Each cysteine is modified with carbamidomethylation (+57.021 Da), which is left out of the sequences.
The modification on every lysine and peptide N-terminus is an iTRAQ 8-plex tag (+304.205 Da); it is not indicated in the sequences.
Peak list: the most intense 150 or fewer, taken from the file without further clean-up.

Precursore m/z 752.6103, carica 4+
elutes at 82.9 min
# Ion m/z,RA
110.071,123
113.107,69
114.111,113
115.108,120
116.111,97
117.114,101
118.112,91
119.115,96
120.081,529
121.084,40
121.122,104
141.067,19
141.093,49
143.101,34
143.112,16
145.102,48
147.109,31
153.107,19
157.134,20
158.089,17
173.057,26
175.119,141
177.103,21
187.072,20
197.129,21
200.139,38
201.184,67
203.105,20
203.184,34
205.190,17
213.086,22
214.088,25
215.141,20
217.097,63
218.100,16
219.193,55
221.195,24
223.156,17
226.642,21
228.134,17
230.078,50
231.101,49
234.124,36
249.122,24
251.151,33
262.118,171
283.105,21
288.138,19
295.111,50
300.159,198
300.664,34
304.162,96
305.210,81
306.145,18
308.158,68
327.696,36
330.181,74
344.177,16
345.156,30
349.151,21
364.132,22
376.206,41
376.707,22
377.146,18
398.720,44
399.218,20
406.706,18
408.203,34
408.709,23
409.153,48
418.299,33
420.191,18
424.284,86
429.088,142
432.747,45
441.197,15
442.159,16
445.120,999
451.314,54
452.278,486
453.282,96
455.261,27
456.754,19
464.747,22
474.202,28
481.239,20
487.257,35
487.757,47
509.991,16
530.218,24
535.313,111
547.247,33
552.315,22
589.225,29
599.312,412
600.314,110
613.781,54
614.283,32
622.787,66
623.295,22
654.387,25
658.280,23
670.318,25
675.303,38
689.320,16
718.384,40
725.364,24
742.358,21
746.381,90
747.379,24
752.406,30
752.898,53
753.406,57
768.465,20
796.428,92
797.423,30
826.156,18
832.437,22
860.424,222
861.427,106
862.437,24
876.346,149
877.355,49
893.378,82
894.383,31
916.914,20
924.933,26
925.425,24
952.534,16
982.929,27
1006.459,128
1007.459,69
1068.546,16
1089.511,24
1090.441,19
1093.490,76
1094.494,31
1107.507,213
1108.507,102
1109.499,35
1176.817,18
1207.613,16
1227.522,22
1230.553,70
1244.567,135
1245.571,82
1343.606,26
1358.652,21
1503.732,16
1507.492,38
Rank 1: FM(ox)FNIADGGFTELHTLW(diox)QNEER [0.90]
Modifications: oxidation on M2 and dioxidation on W17 | Elemental formula: C127[13C]7H195N34[15N]O42S | Calculated monoisotopic mass: 3006.4125 Da | Precursor mass error: -0.1 ppm | Matched intensity: 60% | Cleavages seen: 13 of 21 | Measured neutral mass: 3006.412 Da
Fragment matches: imm H (110.071) | reporter ion (113.107) | reporter ion (114.111) | reporter ion (115.108) | reporter ion (116.111) | reporter ion (117.114) | reporter ion (118.112) | reporter ion (119.115) | reporter ion (121.122) | y1-NH3 (158.089) | internal-DG (173.057) | y1 (175.119) | internal-AD (187.072) | internal-TL-H2O (197.129) | internal-NI-CO (200.139) | internal-TE-CO (203.105) | internal-TE-H2O (213.086) | internal-TL (215.141) | internal-LH-CO (223.156) | internal-NI (228.134) | internal-DGG (230.078) | internal-TE (231.101) | internal-FN-CO (234.124) | internal-FT (249.122) | internal-LH (251.151) | internal-FN (262.118) | internal-GFT-H2O (288.138) | internal-M(ox)F (295.111) | internal-IAD (300.159) | y2 (304.162) | intact tag (305.210) | internal-GFT (306.145) | internal-TEL (344.177) | internal-DGGF (377.146) | internal-M(ox)FN (409.153) | a1 (424.284) | b1 (452.278) | b1 isotope (453.282) | internal-TELH (481.239) | y4-NH3 (530.218) | b2-CH4SO (535.313) | y4 (547.247) | b2 (599.312) | b2 isotope (600.314) | y9-H2O^2 (613.781) | y9-H2O^2 isotope (614.283) | y9^2 (622.787) | y9^2 isotope (623.295) | y5-NH3 (658.280) | y10-H2O^2 (670.318) | y5 (675.303) | a3 (718.384) | b3 (746.381) | b3 isotope (747.379) | b4-CH4SO (796.428) | b4-CH4SO isotope (797.423) | a4 (832.437) | b4 (860.424) | b4 isotope (861.427) | b4 2nd isotope (862.437) | y6-NH3 (876.346) | y6-NH3 isotope (877.355) | y6 (893.378) | y6 isotope (894.383) | y15^2 (924.933) | y15^2 isotope (925.425) | y7 (1006.459) | y7 isotope (1007.459) | y8-H2O (1089.511) | y8 (1107.507) | y8 isotope (1108.507) | y8 2nd isotope (1109.499) | y9-NH3 (1227.522) | y9 (1244.567) | y9 isotope (1245.571) | b20-H2O^2 (1343.606) | b11-H2O (1503.732)

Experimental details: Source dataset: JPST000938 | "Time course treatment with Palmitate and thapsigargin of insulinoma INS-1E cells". Sample species: Rattus rattus. The sample: material: INS-1E insulinoma cells; strain: INS-1E. The protease used was trypsin. Instrument and fragmentation method: LTQ Orbitrap Velos, HCD.